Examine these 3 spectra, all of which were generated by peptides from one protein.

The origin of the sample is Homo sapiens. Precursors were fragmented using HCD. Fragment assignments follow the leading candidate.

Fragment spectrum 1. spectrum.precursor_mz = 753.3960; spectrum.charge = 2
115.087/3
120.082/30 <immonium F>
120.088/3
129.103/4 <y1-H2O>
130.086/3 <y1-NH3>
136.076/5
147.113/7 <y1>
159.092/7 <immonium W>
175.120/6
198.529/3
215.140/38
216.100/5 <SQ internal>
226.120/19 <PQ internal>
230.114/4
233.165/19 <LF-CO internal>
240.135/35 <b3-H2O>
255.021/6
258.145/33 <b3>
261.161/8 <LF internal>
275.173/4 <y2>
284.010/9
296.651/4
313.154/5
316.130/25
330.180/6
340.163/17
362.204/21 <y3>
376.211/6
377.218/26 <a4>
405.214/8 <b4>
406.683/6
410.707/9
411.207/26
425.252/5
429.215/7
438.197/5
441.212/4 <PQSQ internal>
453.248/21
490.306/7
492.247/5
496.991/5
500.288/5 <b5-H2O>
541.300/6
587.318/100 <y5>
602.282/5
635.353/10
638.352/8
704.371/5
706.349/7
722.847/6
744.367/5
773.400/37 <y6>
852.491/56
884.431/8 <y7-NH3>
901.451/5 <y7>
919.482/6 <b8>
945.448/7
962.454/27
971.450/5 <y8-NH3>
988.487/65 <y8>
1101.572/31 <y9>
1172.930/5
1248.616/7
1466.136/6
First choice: GSLFLSQWPQSQK
ID confidence: high

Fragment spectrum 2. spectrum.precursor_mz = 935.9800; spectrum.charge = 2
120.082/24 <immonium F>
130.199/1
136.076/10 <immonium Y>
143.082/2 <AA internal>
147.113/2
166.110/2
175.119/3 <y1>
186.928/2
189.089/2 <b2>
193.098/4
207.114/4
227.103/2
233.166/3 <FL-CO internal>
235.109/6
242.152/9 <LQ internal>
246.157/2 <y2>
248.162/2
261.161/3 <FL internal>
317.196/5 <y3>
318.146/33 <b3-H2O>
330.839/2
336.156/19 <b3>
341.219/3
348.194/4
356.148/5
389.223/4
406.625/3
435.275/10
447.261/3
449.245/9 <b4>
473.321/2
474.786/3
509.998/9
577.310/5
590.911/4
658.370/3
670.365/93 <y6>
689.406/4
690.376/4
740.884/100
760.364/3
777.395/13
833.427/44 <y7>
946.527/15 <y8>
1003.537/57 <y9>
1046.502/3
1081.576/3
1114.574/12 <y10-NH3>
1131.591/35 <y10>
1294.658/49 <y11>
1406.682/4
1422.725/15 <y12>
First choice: STFLQYQGLYPQQAAR
ID confidence: high

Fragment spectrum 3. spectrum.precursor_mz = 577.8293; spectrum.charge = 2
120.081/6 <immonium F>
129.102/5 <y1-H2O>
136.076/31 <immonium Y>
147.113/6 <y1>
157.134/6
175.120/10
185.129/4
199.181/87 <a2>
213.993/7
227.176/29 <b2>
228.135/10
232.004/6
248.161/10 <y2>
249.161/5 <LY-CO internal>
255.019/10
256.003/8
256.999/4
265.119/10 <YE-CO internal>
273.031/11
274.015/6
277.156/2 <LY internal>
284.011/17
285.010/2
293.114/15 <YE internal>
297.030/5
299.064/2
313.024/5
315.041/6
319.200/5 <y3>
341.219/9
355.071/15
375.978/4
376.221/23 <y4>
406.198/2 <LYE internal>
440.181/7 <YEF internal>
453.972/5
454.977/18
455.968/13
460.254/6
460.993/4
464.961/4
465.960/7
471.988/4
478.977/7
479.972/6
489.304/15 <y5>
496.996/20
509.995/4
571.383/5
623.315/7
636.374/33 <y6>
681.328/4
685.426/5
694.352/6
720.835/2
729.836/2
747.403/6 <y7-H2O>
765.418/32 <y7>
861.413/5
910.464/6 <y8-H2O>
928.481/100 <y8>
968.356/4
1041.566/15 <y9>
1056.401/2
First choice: LLYEFLGATK
ID confidence: high

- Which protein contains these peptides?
  Uncharacterized protein C1orf94 (C1orf94, Q6P1W5).

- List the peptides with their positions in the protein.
  GSLFLSQWPQSQK (350-362), LLYEFLGATK (394-403), STFLQYQGLYPQQAAR (476-491).

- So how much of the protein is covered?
  In residues: 39 of 598, or 7%.